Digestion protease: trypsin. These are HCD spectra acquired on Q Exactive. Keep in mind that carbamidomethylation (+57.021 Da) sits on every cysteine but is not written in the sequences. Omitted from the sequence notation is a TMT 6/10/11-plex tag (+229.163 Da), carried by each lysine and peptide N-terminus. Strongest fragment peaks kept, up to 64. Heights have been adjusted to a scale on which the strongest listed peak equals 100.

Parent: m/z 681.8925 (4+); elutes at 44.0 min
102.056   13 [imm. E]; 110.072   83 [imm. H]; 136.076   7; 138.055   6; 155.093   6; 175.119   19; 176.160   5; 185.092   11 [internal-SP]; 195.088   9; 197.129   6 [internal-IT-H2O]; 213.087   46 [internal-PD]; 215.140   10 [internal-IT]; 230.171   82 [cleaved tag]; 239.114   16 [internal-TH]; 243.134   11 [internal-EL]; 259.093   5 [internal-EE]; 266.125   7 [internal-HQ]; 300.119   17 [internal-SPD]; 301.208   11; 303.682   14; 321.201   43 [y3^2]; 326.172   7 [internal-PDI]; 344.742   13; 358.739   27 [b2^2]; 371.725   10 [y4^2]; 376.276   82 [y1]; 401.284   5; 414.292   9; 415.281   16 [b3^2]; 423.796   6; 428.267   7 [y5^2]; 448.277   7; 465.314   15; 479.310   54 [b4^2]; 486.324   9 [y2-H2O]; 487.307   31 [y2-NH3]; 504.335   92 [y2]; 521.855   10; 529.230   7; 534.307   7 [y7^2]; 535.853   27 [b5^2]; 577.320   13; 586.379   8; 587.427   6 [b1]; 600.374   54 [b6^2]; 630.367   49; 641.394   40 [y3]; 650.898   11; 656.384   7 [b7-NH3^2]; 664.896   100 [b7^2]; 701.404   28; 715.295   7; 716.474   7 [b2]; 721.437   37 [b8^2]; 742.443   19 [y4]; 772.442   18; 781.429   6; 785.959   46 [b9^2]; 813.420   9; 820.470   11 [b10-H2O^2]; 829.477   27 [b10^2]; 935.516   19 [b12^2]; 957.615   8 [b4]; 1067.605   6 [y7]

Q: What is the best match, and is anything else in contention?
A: KELQLEELESPDITHQK
Assignment confidence: near certain, 99%